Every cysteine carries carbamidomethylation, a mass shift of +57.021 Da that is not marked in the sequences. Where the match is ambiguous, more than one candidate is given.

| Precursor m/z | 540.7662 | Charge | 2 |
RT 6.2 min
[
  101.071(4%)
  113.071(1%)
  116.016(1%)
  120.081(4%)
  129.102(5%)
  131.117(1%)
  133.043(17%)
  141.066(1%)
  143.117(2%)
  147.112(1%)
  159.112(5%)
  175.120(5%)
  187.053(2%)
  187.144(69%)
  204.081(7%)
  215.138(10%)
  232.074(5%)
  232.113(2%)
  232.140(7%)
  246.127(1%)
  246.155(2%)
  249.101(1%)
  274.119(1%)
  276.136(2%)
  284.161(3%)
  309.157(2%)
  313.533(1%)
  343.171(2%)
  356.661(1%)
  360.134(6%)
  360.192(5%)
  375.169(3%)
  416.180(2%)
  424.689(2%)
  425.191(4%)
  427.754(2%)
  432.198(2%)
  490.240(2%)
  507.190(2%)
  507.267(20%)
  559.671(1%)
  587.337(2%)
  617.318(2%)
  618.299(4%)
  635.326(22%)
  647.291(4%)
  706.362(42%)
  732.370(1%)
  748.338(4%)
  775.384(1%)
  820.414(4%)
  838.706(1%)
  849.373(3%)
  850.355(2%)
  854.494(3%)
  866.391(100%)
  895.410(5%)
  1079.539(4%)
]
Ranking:
* TLCAQFQGR (99%)
Mods: only the fixed ones
Cleavages seen: 7 of 8
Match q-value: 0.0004
Observed mass: 1079.518 Da
Residues the ladder does not order: F6-Q7
Peaks accounted for: 175.120 y1; 232.140 y2; 507.267 y4; 635.326 y5; 706.362 y6; 866.391 y7; 490.240 y8 2+; 215.138 b2; 375.169 b3; 343.171 y3-NH3; 618.299 y5-NH3; 849.373 y7-NH3; 425.191 y7-NH3 2+; 187.144 a2; 204.081 internal-CA-CO; 232.074 internal-CA; 246.127 internal-LC-CO; 274.119 internal-LC; 276.136 internal-QF; 360.134 internal-CAQ; 101.071 Imm-Q; 120.081 Imm-F; 133.043 Imm-C(cam)

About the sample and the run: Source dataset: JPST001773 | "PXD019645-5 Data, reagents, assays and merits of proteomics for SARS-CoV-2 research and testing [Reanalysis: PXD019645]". Digestion: trypsin. Instrument used: Orbitrap Fusion Lumos.